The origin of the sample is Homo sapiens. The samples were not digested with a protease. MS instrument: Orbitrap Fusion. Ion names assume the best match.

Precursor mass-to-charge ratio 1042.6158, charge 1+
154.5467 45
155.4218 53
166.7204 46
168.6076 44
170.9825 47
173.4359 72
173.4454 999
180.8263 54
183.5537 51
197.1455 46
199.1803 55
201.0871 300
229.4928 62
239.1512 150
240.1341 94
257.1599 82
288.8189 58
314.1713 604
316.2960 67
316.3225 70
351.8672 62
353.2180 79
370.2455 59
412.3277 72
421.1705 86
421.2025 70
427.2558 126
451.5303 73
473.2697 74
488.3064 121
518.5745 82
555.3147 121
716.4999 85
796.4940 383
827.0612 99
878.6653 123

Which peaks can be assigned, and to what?
488.3064 is y4, 201.0871 is b2 +AE, 314.1713 is b3 +L, 427.2558 is b4 +L, 555.3147 is b5 +Q, 796.4940 is b7 +KI, 370.2455 is int LQK

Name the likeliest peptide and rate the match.
  AELLQKIEV (prob. 99%)